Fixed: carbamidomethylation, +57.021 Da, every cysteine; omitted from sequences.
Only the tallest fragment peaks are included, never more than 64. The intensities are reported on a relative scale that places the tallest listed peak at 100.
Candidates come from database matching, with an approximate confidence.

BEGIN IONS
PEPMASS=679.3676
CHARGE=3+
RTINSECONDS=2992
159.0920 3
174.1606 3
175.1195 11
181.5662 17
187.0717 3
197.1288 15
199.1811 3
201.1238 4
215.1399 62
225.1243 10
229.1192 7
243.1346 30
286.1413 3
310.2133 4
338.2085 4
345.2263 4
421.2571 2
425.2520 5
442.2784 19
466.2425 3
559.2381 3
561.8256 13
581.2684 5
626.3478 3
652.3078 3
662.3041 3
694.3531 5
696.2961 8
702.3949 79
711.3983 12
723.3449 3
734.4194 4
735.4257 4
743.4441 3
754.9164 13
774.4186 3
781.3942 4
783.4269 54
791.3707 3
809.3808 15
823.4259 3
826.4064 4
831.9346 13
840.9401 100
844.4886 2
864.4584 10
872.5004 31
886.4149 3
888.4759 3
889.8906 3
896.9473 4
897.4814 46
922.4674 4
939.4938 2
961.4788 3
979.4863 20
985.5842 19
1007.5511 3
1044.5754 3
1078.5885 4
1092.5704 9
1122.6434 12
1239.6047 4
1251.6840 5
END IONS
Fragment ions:
- y1, 175.12
- internal ID-CO, 201.12
- a2, 215.14
- b2-H2O, 225.12
- internal ID, 229.12
- b2, 243.13
- internal IDG, 286.14
- b3-H2O, 338.21
- y2, 345.23
- internal HLK(+42.01), 421.26
- y3-NH3, 425.25
- y3, 442.28
- y8++, 561.83
- y9++, 626.35
- y5, 702.39
- y10++, 711.40
- y11++, 754.92
- y12-H2O++, 774.42
- y12++, 783.43
- y13-H2O++, 831.93
- y13++, 840.94
- y6, 872.50
- y14-H2O++, 888.48
- y14++, 897.48
- y7, 985.58
- y8, 1122.64
- y9, 1251.68
Proposed sequence: ELIDGSK(+42.01)EHLK(+42.01)PYPK(+42.01)R - fairly confident
Chemical formula: C92H146N24O28 | Precursor error: +3.5 ppm | Intensity explained: 75% | Bond coverage: 13 of 15 | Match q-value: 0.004 | Observed mass: 2035.081 Da

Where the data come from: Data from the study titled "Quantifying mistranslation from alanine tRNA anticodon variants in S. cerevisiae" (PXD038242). The sample analysed here came from Saccharomyces cerevisiae. The sample: material: cells; medium: medium lacking leucine and uracil. Digestion enzyme: trypsin. Fragmentation: HCD; instrument: Orbitrap Eclipse.